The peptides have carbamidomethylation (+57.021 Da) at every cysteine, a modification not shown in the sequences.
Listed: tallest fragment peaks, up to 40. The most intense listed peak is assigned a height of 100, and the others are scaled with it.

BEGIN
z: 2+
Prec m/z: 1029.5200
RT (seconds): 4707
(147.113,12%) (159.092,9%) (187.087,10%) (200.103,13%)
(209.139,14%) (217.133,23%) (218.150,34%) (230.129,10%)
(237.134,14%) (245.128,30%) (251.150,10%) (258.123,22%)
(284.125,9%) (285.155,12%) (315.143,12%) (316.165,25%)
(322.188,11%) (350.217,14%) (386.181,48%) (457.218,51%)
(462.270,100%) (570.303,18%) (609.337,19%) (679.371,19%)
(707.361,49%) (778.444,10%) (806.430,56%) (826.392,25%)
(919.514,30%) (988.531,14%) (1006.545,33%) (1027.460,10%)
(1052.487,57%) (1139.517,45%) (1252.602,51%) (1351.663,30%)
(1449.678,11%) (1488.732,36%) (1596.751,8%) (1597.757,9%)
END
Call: AWQALHVLSPEGCFPFAK
Probability correct: 99%
Also possible: nothing close
PTMs: only the fixed ones
Chemical formula: C97H140N24O24S
Monoisotopic mass: 2057.0193 Da
Precursor mass error: +3.0 ppm
Backbone bonds with an ion: 13 of 17
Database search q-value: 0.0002
Precursor neutral mass: 2057.025 Da
Marked peaks:
147.113	y1+
159.092	imm. W
200.103	int. QA
209.139	int. HV-CO
217.133	int. FP-CO
218.150	y2+
230.129	a2+
237.134	int. HV
245.128	int. FP
251.150	int. LH
258.123	b2+
284.125	int. PEG
315.143	int. WQ
316.165	int. PFA
322.188	int. ALH
350.217	int. LHV
386.181	b3+
457.218	b4+
462.270	y4+
570.303	b5+
609.337	y5+
707.361	b6+
806.430	b7+
826.392	y7+
919.514	b8+
988.531	b9-H2O+
1006.545	b9+
1052.487	y9+
1139.517	y10+
1252.602	y11+
1351.663	y12+
1488.732	y13+
1596.751	b14+
1597.757	b14+ M+1

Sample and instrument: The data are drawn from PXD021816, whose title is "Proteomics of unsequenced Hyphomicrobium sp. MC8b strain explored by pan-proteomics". The material is from Hyphomicrobium sp. MC8b. Experimental condition: strain: MC8b; material: cells; medium: mineral minimal medium; time: exponential phase; genome: PRJEB40967. The sample was digested using trypsin. Acquired on Q Exactive HF.